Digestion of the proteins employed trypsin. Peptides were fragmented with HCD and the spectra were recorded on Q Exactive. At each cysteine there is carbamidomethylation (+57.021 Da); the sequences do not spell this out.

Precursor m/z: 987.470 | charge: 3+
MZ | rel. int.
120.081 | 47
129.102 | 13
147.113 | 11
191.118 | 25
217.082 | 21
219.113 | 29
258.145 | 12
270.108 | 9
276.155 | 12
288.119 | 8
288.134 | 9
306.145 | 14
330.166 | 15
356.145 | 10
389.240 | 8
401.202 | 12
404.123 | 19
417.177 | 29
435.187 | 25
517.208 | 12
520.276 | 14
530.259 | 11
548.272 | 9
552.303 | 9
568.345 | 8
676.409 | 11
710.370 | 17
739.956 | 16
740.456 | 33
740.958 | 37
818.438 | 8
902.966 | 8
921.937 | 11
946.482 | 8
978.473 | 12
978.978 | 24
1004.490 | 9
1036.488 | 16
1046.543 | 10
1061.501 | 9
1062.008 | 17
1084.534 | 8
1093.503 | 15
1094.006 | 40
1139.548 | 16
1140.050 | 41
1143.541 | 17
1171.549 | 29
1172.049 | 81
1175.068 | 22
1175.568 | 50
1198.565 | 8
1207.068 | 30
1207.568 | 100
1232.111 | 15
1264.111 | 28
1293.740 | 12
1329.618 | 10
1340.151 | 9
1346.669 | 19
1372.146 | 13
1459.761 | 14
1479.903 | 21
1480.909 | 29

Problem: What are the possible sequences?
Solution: FASEIAGVDDLGTTGRGNDM[Oxidation]QVGTYIEK
Probability correct: 99%

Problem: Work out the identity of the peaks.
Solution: y1 (147.113); y2 (276.155); y3 (389.240); y4 (552.303); y6 (710.370); y9 (1084.534); y17²⁺ (921.937); y18²⁺ (978.473); y20²⁺ (1093.503); y22²⁺ (1171.549); y23²⁺ (1207.068); b2 (219.113); b3 (306.145); b4 (435.187); b5 (548.272); b12 (1175.568); y1-H2O (129.102); y2-H2O (258.145); y18-CH4SO²⁺ (946.482); y20-CH4SO²⁺ (1061.501); y22-CH4SO²⁺ (1139.548); y23-CH4SO²⁺ (1175.068); y23-NH3²⁺ (1198.565); b3-H2O (288.134); b4-H2O (417.177); b5-H2O (530.259); a2 (191.118); a5 (520.276); internal-ASE-H2O (270.108); internal-ASE (288.119); internal-SEI (330.166); internal-ASEI (401.202); imm F (120.081); y18²⁺ M+1 (978.978); y20-CH4SO²⁺ M+1 (1062.008); y22-CH4SO²⁺ M+1 (1140.050)